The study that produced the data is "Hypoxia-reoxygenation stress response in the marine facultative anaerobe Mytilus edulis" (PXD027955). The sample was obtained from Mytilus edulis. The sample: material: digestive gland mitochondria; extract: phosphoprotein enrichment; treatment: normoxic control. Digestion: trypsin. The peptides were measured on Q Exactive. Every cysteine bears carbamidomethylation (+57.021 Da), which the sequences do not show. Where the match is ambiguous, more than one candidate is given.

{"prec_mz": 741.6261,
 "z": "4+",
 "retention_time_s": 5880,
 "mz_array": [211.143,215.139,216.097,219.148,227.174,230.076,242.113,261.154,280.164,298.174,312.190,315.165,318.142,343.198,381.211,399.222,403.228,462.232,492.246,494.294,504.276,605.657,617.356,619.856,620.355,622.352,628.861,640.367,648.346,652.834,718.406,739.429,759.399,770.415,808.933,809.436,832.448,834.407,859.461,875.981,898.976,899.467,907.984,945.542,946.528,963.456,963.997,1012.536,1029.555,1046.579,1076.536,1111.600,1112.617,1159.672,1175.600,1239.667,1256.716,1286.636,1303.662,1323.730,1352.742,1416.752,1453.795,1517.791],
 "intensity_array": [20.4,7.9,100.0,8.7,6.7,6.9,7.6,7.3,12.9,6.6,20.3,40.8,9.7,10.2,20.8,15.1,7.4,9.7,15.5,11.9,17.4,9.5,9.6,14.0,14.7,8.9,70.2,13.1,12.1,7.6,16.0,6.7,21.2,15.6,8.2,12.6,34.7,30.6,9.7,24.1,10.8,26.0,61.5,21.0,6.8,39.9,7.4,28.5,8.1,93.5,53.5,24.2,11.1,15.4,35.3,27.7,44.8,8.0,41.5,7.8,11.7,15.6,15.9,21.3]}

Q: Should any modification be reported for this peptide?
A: Yes, as follows: oxidation on M25.

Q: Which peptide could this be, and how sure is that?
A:
1. SQVFSTAADNQPTVTIQVLEGERPM(+15.99)TK 0.99

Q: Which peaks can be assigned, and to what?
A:
492.246 y4
648.346 y5
834.407 y7
963.456 y8
1076.536 y9
1175.600 y10
1303.662 y11
1416.752 y12
1517.791 y13
759.399 y13 2+
808.933 y14 2+
859.461 y15 2+
907.984 y16 2+
605.657 y16 3+
216.097 b2
315.165 b3
462.232 b4
770.415 y7-CH4SO
1012.536 y9-CH4SO
1111.600 y10-CH4SO
1239.667 y11-CH4SO
1286.636 y11-NH3
1352.742 y12-CH4SO
1453.795 y13-CH4SO
875.981 y16-CH4SO 2+
898.976 y16-H2O 2+
899.467 y16-NH3 2+
215.139 int TI
230.076 int DN
280.164 int PTV-H2O
298.174 int PTV
343.198 int TIQ
399.222 int PTVT
640.367 int PTVTIQ
809.436 y14 2+ iso1